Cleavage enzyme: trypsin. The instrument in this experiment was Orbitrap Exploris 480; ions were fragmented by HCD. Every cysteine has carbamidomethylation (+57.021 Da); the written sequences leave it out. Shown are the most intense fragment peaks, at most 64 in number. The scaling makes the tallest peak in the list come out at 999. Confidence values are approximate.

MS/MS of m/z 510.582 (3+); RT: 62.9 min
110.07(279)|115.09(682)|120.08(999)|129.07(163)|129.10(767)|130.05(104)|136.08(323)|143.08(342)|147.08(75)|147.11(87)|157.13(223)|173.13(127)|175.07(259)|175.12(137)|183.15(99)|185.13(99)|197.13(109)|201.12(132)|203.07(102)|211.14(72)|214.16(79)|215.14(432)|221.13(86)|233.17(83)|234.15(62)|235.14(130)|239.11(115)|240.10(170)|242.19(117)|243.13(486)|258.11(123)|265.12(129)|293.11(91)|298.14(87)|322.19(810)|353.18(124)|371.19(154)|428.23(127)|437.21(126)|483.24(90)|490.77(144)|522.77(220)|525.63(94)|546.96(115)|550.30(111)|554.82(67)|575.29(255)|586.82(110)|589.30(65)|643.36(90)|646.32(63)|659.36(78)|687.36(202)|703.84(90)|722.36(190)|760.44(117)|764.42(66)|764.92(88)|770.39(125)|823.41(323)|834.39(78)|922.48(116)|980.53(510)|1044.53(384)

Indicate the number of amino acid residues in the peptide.
A total of 13 residues.

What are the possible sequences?
DSLEYVTFFGHSK
Conf.: secure, 99%

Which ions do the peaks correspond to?
110.07,immonium H
120.08,immonium F
129.10,y1-H2O+
136.08,immonium Y
147.11,y1+
175.07,a2+
203.07,b2+
234.15,y2+
298.14,b3-H2O+
428.23,y4+
575.29,y5+
722.36,y6+
823.41,y7+
922.48,y8+
Likely co-fragmented peptide: AALEQLELKPIM[Oxidation]HLDFR (4+), giving b2+ 143.08, y1+ 175.12, y2+ 322.19, y3+ 437.21, y4+ 550.30, y5+ 687.36, y6+ 834.39, y8+ 1044.53